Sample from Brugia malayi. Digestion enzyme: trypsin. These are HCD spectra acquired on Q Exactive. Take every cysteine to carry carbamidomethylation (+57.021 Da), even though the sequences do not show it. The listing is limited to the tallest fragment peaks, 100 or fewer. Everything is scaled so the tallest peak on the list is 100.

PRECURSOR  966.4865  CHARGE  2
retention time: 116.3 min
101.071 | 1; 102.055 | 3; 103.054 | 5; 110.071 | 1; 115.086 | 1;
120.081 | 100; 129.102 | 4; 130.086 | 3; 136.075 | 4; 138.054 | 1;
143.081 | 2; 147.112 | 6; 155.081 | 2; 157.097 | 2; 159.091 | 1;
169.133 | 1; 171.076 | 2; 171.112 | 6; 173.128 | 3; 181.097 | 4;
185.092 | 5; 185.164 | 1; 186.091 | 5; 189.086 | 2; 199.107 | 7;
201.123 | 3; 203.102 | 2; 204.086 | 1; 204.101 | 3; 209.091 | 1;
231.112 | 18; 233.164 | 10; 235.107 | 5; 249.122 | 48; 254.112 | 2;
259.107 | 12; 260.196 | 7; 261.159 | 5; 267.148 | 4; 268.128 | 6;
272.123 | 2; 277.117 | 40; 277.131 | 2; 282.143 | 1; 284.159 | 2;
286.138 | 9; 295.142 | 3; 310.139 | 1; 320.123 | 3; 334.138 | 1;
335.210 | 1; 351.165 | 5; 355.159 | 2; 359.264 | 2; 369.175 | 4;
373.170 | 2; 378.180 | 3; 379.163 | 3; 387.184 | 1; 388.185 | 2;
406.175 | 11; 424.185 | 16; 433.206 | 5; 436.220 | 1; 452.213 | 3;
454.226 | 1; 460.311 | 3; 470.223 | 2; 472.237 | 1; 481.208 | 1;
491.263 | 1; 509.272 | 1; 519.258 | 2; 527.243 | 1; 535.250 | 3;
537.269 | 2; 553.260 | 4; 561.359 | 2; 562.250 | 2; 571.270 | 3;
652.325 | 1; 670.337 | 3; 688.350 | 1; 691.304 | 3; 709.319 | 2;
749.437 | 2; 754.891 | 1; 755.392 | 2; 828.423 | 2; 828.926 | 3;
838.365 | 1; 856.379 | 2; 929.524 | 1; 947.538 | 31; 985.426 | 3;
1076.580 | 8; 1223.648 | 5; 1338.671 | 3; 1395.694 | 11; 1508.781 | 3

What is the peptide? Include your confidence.
EFFLGDFEPTSTTTVIK
How sure: very high, 99%

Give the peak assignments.
- 120.081: immonium F
- 249.122: a2
- 277.117: b2
- 947.538: y9
- 424.185: b3
- 259.107: b2-H2O
- 1395.694: y13
- 406.175: b3-H2O
- 233.164: internal FL-CO
- 286.138: internal LGD
- 1076.580: y10
- 199.107: internal PT
- 260.196: y2
- 171.112: internal LG
- 147.112: y1
- 1223.648: y11
- 261.159: internal FL
- 433.206: internal FLGD
- 185.092: internal TT-H2O
- 181.097: internal PT-H2O
- 267.148: internal FF-CO
- 129.102: y1-H2O
- 102.055: a1
- 1338.671: y12
- 985.426: b8
- 460.311: y4
- 130.086: y1-NH3
- 828.926: y15 2+ iso1
- 201.123: internal TV
- 691.304: b6-H2O
- 1508.781: y14
- 173.128: internal TV-CO
- 320.123: internal GDF
- 295.142: internal FF
- 709.319: b6
- 359.264: y3
- 749.437: y7
- 171.076: internal TS-H2O
- 519.258: b4-H2O
- 189.086: internal TS
- 828.423: y15 2+
- 561.359: y5
- 755.392: y14 2+ iso1
- 537.269: b4
- 203.102: internal TT
- 856.379: b7
- 387.184: internal PTST
- 929.524: y9-H2O
- 509.272: a4
- 754.891: y14 2+